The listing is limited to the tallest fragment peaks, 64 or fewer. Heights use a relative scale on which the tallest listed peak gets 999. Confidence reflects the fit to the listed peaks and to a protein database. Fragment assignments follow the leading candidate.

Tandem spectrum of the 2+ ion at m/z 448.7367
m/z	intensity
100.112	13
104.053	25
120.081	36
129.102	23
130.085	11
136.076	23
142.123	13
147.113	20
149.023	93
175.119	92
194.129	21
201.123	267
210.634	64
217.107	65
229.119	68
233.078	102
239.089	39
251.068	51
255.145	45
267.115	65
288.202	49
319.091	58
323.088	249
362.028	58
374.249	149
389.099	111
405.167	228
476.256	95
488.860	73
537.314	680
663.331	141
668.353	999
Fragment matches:
175.12: y1 +R
374.25: y3 +AK
537.31: y4 +Y
668.35: y5 +M
229.12: b2 +DL
201.12: a2
104.05: imm(M)
136.08: imm(Y)
Top candidate: DLMYAKR
Assignment confidence: 0.90
Molecular formula: C39H65N11O11S
Precursor mass error: +0.3 ppm
Explained intensity: 57%
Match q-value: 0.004
Neutral mass: 895.459 Da
Peptide ends: one end was not made by the enzyme
Residues the ladder does not order: D1-L2, A5-K6

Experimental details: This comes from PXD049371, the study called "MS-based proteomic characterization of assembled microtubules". This sample is of Bos taurus origin. The sample: material: purified brain tubulin; treatment: none (purified tubulin). Proteolytic enzyme: trypsin. The mass spectrometer was Q Exactive HF.